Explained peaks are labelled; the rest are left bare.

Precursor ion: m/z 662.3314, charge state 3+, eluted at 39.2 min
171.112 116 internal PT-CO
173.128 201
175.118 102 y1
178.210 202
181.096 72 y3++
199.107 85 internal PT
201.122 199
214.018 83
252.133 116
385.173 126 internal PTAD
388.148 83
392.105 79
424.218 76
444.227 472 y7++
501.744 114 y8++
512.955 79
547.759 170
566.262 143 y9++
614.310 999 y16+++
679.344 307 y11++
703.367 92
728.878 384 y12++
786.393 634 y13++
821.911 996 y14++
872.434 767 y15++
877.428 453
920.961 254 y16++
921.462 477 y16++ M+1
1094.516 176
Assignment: GSPTADVILEDC[+57.0215]RIPGER (0.99)
Calculated mass: 1983.9684 Da | Matched intensity: 75% | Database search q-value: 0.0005 | Source protein: Acyl-CoA dehydrogenase (MSMEG_3982, A0QZD1) | Species: Mycolicibacterium smegmatis | Order not shown by the fragments: G1-S2, C12-P15, G16-E17

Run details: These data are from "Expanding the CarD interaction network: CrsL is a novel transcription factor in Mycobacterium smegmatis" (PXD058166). The origin of the sample is Mycolicibacterium smegmatis. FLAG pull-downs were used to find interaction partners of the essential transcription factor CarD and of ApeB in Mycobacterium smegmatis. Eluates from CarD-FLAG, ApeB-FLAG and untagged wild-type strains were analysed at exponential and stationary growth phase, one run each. Sample conditions: material: cells; genotype: CarD-FLAG; treatment: anhydrotetracycline induction; dose: 1 ng/mL anhydrotetracycline; time: stationary phase (24 h); medium: Middlebrook 7H9 with 0.2% glycerol and 0.05% Tween 80; extract: anti-FLAG immunoprecipitation eluate. The proteins were cleaved with trypsin. Instrument: Orbitrap Fusion Lumos; fragmentation: HCD.